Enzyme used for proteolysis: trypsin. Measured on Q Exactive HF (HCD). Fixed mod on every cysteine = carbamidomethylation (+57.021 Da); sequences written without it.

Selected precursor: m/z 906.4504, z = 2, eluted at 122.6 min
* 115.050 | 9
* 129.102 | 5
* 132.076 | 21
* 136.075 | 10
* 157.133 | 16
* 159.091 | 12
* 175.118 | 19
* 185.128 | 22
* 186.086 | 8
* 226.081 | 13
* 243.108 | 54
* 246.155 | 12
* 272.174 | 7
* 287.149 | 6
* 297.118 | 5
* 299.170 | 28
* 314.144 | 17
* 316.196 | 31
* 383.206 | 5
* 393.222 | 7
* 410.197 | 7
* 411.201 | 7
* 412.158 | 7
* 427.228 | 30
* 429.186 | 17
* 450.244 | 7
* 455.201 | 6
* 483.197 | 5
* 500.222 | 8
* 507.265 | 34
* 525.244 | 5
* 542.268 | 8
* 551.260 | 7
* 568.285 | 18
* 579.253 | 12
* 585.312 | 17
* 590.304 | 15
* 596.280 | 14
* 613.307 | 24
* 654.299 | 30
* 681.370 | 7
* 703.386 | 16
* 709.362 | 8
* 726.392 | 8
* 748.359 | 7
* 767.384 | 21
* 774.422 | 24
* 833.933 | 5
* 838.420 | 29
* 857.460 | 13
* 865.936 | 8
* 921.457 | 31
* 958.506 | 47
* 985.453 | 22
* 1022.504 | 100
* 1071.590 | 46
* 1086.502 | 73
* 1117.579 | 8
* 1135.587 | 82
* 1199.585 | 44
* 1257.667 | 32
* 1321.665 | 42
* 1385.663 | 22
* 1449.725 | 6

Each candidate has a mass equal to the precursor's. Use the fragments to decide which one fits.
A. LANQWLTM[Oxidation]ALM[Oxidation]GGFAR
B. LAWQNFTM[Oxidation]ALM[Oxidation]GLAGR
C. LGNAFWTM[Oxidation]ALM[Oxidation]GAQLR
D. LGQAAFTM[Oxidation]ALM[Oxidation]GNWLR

It's A: LANQWLTM[Oxidation]ALM[Oxidation]GGFAR. Match counts for b and y ions: 17 for A, 4 for B, 2 for C and 2 for D.

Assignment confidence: firm
Peak labels:
ion	m/z
a(2)	157.13
imm(W)	159.09
y(1)	175.12
b(2)	185.13
y(2)	246.16
b(3)	299.17
internal ANQ	314.14
y(3)	393.22
b(4)-NH3	410.20
y(8)-NH3++	411.20
b(4)	427.23
internal NQW	429.19
y(4)	450.24
internal ANQW	500.22
y(5)	507.27
internal NQWL	542.27
a(5)	585.31
y(6)-CH4SO	590.30
b(5)-NH3	596.28
b(5)	613.31
y(6)	654.30
y(7)-CH4SO	703.39
b(6)-NH3	709.36
b(6)	726.39
y(13)-H2O++	748.36
y(7)	767.38
y(8)-CH4SO	774.42
y(8)	838.42
y(9)-CH4SO	921.46
y(9)	985.45
y(10)-CH4SO	1022.50
y(10)	1086.50
y(11)-CH4SO	1135.59
y(11)	1199.59
y(12)-CH4SO	1321.67
y(12)	1385.66
y(13)-CH4SO	1449.73